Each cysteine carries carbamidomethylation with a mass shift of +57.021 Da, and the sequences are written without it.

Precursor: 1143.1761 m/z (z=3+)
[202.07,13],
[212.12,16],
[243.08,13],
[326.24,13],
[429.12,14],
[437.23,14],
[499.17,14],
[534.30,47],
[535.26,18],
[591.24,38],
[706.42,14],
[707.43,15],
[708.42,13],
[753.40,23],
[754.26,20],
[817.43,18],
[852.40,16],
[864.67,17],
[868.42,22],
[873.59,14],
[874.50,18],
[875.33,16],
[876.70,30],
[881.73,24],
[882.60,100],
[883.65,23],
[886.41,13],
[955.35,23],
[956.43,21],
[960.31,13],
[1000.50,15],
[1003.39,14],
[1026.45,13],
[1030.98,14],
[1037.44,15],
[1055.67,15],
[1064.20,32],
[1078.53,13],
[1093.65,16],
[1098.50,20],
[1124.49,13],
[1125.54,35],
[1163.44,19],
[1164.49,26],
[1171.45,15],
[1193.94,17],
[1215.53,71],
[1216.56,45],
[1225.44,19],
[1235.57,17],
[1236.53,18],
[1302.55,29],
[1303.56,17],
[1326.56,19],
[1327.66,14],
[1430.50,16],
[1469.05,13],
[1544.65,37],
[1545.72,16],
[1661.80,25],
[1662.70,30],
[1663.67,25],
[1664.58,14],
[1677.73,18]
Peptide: PSYGSGYQSHQGQQQSYNQSPYSNYGPPQGK(+8.01)
Probability correct: 99%
Modifications: a heavy SILAC label on K31
Molecular formula: C142[13C]6H207N41[15N]2O52
Calculated mass: 3426.5017 Da
Error: +1.4 ppm
Explained intensity: 39%
Bond coverage: 15 of 30
Observed mass: 3426.506 Da
Order not fixed by the main ion series: P1-S5, G6-H10, Q11-Q13, S16-Y17, P21-Y22, N24-Y25, P28-Q29, G30-K31
Assignments: 212.12 y2, 437.23 y4, 534.30 y5, 591.24 y6, 868.42 y8, 955.35 y9, 1215.53 y11, 1302.55 y12, 1430.50 y13, 1544.65 y14, 1026.45 y18²⁺, 1469.05 y26²⁺, 1064.20 b10, 753.40 b14²⁺, 817.43 b15²⁺, 1164.49 a11, 535.26 y5 M+1, 1216.56 y11 M+1, 1303.56 y12 M+1, 1545.72 y14 M+1

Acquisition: The sample comes from Homo sapiens. The instrument used was Orbitrap Fusion. Fragment tolerance: 0.5 m/z.